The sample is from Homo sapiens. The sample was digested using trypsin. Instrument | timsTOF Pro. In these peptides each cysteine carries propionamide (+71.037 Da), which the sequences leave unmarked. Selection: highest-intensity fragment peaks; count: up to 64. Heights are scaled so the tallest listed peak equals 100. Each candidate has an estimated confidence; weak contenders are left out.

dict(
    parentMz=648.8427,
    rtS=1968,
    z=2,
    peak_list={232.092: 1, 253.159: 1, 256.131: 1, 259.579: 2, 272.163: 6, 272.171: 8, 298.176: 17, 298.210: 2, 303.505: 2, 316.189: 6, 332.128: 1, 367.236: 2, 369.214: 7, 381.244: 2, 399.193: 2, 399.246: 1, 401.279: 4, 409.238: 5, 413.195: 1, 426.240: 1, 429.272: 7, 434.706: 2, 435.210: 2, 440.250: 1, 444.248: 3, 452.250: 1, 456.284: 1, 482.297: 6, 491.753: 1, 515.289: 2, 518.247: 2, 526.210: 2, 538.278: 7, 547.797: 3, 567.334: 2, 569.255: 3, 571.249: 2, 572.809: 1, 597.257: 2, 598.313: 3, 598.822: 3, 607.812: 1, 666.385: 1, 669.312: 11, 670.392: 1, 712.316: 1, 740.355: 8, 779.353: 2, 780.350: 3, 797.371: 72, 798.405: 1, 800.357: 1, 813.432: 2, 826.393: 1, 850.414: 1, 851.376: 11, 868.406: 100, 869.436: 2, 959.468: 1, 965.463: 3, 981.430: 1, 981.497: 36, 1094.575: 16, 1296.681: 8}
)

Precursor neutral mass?
That works out to 1295.671 Da: (m/z − 1.00728) × 2.

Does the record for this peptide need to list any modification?
Nope.

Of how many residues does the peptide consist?
Peptide length = 12 residues.

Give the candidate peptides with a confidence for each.
TTLIAGAMEHPR, confident, 99%

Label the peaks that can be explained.
y2 (272.171), b3-H2O (298.176), b3 (316.189), AME internal (332.128), y7(2+) (399.193), a4 (401.279), y3 (409.238), b4 (429.272), y8(2+) (434.706), b5-H2O (482.297), y4 (538.278), y10(2+) (547.797), y11(2+) (598.313), y5 (669.312), y6 (740.355), y7-H2O (779.353), y7-NH3 (780.350), y7 (797.371), y8-H2O (850.414), y8-NH3 (851.376), y8 (868.406), y9 (981.497), y10 (1094.575), parent (1296.681)

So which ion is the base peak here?
m/z 868.406 is labelled y8, which refers to the last 8 residues (AGAMEHPR), charge 1+.

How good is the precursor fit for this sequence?
We calculate m/z 648.8401, so the error is +4.0 ppm.

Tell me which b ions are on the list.
b3 and b4.